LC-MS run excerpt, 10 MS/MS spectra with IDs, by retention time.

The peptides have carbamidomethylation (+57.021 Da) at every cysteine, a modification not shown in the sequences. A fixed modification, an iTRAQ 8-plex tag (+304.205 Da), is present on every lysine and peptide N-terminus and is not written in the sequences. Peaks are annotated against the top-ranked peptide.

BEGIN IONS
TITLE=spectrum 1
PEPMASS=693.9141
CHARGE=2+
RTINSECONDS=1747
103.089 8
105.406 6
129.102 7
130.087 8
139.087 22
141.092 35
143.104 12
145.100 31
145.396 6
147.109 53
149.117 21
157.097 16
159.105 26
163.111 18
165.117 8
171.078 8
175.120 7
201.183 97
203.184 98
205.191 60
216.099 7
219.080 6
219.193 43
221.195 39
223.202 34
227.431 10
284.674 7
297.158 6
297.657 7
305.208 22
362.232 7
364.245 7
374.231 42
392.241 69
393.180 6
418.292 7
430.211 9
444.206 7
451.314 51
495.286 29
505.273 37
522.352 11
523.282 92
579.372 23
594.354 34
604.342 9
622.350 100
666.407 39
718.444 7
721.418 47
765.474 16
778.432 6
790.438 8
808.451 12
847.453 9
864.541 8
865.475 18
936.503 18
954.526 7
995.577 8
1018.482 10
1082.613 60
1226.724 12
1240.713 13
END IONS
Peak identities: [(451.314, "y1+ +K"), (522.352, "y2+ +A"), (579.372, "y3+ +G"), (666.407, "y4+ +S"), (765.474, "y5+ +V"), (864.541, "y6+ +V"), (995.577, "y7+ +M"), (392.241, "b1+ +S"), (523.282, "b2+ +M"), (622.350, "b3+ +V"), (721.418, "b4+ +V"), (808.451, "b5+ +S"), (865.475, "b6+ +G"), (936.503, "b7+ +A"), (374.231, "y5-H2O++"), (505.273, "b2-H2O+"), (604.342, "b3-H2O+"), (790.438, "b5-H2O+"), (847.453, "b6-H2O+"), (364.245, "a1+"), (495.286, "a2+"), (594.354, "a3+"), (216.099, "int(SGA)"), (305.208, "intact tag")]
Putative peptide: SMVVSGAK (0.99)
Molecular formula: C46[13C]14H107N15[15N]2O17S
Backbone bonds with an ion: 7 of 7

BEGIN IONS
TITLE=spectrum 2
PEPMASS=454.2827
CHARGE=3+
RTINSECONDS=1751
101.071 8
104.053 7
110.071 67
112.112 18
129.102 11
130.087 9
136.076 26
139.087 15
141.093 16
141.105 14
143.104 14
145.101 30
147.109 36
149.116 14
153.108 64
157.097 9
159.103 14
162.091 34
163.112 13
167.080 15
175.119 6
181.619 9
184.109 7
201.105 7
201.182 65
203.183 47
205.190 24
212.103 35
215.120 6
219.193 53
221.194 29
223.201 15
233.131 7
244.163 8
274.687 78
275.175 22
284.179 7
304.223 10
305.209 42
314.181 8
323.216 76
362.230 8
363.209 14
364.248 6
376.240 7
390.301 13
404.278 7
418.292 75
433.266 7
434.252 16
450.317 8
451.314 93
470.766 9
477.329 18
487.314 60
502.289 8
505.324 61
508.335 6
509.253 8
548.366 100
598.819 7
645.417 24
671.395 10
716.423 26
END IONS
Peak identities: [(451.314, "y1+ +K"), (548.366, "y2+ +P"), (274.687, "y2++"), (645.417, "y3+ +P"), (323.216, "y3++"), (418.292, "b1+ +L"), (505.324, "b2+ +S"), (716.423, "b4+ +PN"), (487.314, "b2-H2O+"), (390.301, "a1+"), (477.329, "a2+"), (305.209, "intact tag")]
Putative peptide: LSPNPPK (0.95)
Molecular formula: C48[13C]14H105N15[15N]2O16
Backbone bonds with an ion: 5 of 6

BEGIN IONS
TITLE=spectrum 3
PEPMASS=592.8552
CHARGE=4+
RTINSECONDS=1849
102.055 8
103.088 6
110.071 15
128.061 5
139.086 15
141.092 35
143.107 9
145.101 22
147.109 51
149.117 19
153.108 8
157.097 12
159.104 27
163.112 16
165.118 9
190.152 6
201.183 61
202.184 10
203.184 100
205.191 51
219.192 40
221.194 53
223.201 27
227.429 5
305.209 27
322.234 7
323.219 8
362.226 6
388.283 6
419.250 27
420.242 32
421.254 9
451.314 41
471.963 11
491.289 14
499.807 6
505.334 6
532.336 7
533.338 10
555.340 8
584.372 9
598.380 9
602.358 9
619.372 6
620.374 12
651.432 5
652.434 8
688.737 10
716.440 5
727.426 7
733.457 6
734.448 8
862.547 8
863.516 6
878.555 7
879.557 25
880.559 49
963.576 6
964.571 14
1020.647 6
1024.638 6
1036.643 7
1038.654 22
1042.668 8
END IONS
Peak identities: [(451.314, "y1+ +K"), (598.380, "y2+ +F"), (727.426, "y3+ +E"), (420.242, "b1+ +D"), (491.289, "b3++ +KE"), (471.963, "b4+++ +K"), (963.576, "b3-H2O+"), (102.055, "imm E"), (305.209, "intact tag")]
Putative peptide: DKEKVEEFK (0.90)
Molecular formula: C79[13C]28H178N24[15N]4O30
Backbone bonds with an ion: 6 of 8

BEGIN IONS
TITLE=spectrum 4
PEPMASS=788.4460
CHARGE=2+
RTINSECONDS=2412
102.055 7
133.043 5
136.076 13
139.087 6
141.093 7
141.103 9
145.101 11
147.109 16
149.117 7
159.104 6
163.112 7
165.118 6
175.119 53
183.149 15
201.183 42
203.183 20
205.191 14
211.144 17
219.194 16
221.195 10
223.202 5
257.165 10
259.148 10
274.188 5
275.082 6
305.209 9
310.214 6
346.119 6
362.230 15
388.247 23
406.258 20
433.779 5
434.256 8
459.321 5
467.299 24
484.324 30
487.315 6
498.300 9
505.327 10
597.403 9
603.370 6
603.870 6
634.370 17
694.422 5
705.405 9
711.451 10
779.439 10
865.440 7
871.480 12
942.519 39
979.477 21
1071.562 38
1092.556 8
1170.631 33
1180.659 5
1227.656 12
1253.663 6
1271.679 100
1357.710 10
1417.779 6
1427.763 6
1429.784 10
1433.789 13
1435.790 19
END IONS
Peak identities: [(175.119, "y1+ +R"), (274.188, "y2+ +V"), (484.324, "y4+ +PI"), (597.403, "y5+ +L"), (711.451, "y6+ +N"), (871.480, "y7+ +C"), (942.519, "y8+ +A"), (1071.562, "y9+ +E"), (1170.631, "y10+ +V"), (406.258, "b1+ +T"), (505.327, "b2+ +V"), (634.370, "b3+ +E"), (705.405, "b4+ +A"), (865.440, "b5+ +C"), (979.477, "b6+ +N"), (1092.556, "b7+ +L"), (257.165, "y2-NH3+"), (467.299, "y4-NH3+"), (694.422, "y6-NH3+"), (487.315, "b2-H2O+"), (779.439, "p-H2O++"), (183.149, "int(LP-CO)"), (211.144, "int(LP)"), (275.082, "int(CN)"), (310.214, "int(PIV)"), (346.119, "int(ACN)"), (102.055, "imm E"), (133.043, "imm C(cam)")]
Putative peptide: TVEACNLPIVR (0.99)
Molecular formula: C61[13C]7H118N19[15N]O20S
Backbone bonds with an ion: 9 of 10

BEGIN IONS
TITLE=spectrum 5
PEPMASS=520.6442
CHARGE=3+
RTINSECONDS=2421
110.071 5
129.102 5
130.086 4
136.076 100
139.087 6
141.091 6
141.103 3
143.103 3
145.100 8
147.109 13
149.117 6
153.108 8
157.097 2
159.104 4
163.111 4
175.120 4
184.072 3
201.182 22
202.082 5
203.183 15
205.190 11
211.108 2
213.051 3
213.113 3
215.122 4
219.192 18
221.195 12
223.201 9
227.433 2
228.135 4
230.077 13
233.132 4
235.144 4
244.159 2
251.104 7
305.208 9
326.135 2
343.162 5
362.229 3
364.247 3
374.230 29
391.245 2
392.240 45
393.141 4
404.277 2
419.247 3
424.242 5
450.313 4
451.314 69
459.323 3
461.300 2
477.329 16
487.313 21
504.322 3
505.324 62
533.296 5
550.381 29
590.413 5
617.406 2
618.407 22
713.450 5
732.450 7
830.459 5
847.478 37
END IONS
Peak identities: [(451.314, "y1+ +K"), (550.381, "y2+ +V"), (713.450, "y3+ +Y"), (392.240, "b1+ +S"), (505.324, "b2+ +L"), (618.407, "b3+ +I"), (732.450, "b4+ +N"), (847.478, "b5+ +D"), (487.313, "b2-H2O+"), (364.247, "a1+"), (477.329, "a2+"), (590.413, "a3+"), (202.082, "int(ND-CO)"), (228.135, "int(IN)"), (230.077, "int(ND)"), (136.076, "imm Y"), (305.208, "intact tag")]
Putative peptide: SLINDYVK (0.99)
Molecular formula: C57[13C]14H118N16[15N]2O20
Backbone bonds with an ion: 7 of 7

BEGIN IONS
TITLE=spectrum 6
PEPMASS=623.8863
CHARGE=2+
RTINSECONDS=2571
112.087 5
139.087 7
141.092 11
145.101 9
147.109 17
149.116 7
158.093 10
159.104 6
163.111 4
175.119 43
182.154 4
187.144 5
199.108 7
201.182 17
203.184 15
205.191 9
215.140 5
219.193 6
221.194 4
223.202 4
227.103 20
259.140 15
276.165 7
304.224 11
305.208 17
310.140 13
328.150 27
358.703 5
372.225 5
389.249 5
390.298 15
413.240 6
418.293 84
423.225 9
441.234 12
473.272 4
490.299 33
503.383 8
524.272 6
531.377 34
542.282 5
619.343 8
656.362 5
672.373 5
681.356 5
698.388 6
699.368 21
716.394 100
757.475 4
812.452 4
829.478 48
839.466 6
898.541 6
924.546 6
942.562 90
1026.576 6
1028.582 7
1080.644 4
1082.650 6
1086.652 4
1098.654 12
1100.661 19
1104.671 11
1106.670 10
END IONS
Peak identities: [(175.119, "y1+ +R"), (276.165, "y2+ +T"), (389.249, "y3+ +L"), (490.299, "y4+ +T"), (619.343, "y5+ +E"), (716.394, "y6+ +P"), (358.703, "y6++"), (829.478, "y7+ +I"), (418.293, "b1+ +L"), (531.377, "b2+ +I"), (757.475, "b4+ +PE"), (158.093, "y1-NH3+"), (259.140, "y2-NH3+"), (372.225, "y3-NH3+"), (473.272, "y4-NH3+"), (698.388, "y6-H2O+"), (699.368, "y6-NH3+"), (812.452, "y7-NH3+"), (390.298, "a1+"), (503.383, "a2+"), (187.144, "int(TL-CO)"), (199.108, "int(PE-CO)"), (215.140, "int(TL)"), (227.103, "int(PE)"), (310.140, "int(PET-H2O)"), (328.150, "int(PET)"), (441.234, "int(IPET)"), (542.282, "int(PETLT)"), (112.087, "imm R-NH3")]
Putative peptide: LIPETLTR (0.99)
Molecular formula: C49[13C]7H99N14[15N]O16
Backbone bonds with an ion: 7 of 7

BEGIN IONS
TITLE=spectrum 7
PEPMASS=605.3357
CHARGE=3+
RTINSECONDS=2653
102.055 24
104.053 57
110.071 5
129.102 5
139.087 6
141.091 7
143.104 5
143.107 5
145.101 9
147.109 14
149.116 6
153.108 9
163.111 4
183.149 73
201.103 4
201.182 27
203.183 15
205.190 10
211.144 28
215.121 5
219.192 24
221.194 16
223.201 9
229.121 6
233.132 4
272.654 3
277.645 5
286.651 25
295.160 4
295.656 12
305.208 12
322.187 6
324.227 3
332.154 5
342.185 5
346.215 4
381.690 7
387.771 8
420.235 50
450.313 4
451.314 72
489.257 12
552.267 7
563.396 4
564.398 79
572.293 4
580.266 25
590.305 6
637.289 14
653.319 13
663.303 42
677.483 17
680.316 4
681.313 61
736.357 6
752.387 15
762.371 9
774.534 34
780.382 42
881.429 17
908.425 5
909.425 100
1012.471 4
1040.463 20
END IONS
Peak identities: [(451.314, "y1+ +K"), (564.398, "y2+ +L"), (677.483, "y3+ +I"), (774.534, "y4+ +P"), (387.771, "y4++"), (420.235, "b1+ +D"), (580.266, "b2+ +C"), (681.313, "b3+ +T"), (780.382, "b4+ +V"), (909.425, "b5+ +E"), (1040.463, "b6+ +M"), (663.303, "b3-H2O+"), (762.371, "b4-H2O+"), (552.267, "a2+"), (653.319, "a3+"), (752.387, "a4+"), (881.429, "a5+"), (1012.471, "a6+"), (183.149, "int(PI-CO)"), (211.144, "int(PI)"), (324.227, "int(PIL)"), (342.185, "int(MPI)"), (102.055, "imm E"), (104.053, "imm M"), (305.208, "intact tag")]
Putative peptide: DCTVEMPILK (0.99)
Molecular formula: C65[13C]14H136N18[15N]2O23S2
Backbone bonds with an ion: 9 of 9

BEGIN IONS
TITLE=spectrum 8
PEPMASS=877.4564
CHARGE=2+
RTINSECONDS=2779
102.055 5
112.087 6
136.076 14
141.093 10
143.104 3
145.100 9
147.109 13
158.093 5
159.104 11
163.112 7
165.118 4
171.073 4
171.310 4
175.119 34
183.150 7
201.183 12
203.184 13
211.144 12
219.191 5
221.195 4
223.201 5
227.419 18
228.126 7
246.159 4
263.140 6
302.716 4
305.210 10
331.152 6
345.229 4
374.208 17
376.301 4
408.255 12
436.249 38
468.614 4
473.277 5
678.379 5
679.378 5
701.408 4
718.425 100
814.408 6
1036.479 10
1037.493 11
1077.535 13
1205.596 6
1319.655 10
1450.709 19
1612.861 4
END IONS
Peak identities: [(175.119, "y1+ +R"), (246.159, "y2+ +A"), (345.229, "y3+ +V"), (718.425, "y6+ +PLY"), (1205.596, "y11+"), (436.249, "b1+ +M"), (678.379, "b3+ +LE"), (1036.479, "b7+"), (158.093, "y1-NH3+"), (701.408, "y6-NH3+"), (408.255, "a1+"), (183.150, "int(PL-CO)"), (211.144, "int(PL)"), (263.140, "int(YV)"), (374.208, "int(PLY)"), (473.277, "int(PLYV)"), (102.055, "imm E"), (112.087, "imm R-NH3"), (136.076, "imm Y")]
Putative peptide: MLEGGEDPLYVAR (0.99)
Molecular formula: C70[13C]7H124N19[15N]O24S
Backbone bonds with an ion: 7 of 12

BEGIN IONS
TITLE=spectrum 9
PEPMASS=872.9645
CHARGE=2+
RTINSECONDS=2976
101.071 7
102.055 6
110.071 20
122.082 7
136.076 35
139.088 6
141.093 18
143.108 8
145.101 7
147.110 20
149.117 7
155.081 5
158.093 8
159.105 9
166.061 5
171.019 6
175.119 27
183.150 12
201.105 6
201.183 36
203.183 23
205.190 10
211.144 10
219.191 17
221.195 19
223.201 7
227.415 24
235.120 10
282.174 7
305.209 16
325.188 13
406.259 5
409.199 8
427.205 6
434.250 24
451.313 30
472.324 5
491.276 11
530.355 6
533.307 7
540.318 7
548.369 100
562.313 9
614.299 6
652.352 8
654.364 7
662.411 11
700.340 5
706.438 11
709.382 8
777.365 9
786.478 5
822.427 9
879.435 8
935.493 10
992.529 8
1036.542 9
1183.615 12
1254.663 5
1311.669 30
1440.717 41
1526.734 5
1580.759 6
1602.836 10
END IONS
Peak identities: [(175.119, "y1+ +R"), (533.307, "y5+"), (935.493, "y9+"), (1036.542, "y10+ +T"), (1183.615, "y11+ +F"), (1254.663, "y12+ +A"), (1311.669, "y13+ +G"), (434.250, "b1+ +E"), (491.276, "b2+ +G"), (562.313, "b3+ +A"), (709.382, "b4+ +F"), (158.093, "y1-NH3+"), (992.529, "b7-H2O+"), (406.259, "a1+"), (102.055, "imm E")]
Putative peptide: EGAFTLSAMTSGIR (0.99)
Molecular formula: C68[13C]7H125N20[15N]O24S
Backbone bonds with an ion: 7 of 13

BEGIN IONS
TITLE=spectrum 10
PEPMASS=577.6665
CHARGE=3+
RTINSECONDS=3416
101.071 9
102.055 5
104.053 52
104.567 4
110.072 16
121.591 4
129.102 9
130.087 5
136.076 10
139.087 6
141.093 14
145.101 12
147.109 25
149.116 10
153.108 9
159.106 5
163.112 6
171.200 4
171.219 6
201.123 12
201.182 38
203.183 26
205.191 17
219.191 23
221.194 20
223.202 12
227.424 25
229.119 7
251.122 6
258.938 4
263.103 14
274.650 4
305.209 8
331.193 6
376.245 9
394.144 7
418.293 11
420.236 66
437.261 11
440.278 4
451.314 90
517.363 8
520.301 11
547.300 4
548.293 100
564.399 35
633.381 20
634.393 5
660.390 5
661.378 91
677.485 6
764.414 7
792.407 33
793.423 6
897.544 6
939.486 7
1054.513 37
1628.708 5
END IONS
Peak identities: [(451.314, "y1+ +K"), (564.399, "y2+ +L"), (677.485, "y3+ +L"), (420.236, "b1+ +D"), (548.293, "b2+ +Q"), (661.378, "b3+ +L"), (792.407, "b4+ +M"), (939.486, "b5+ +F"), (1054.513, "b6+ +D"), (520.301, "a2+"), (633.381, "a3+"), (201.123, "int(DL-CO)"), (229.119, "int(DL)"), (263.103, "int(FD)"), (101.071, "imm Q"), (104.053, "imm M"), (305.209, "intact tag")]
Putative peptide: DQLMFDLLK (0.99)
Molecular formula: C65[13C]14H131N17[15N]2O21S
Backbone bonds with an ion: 8 of 8

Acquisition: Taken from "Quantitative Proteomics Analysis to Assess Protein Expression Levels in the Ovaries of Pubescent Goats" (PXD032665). Sample species: Capra hircus. Sample conditions: strain: Anhui white goat; material: ovary; itraq mix: prepubertal and pubertal ovaries. The digestion used trypsin. The peptides were measured on Q Exactive HF.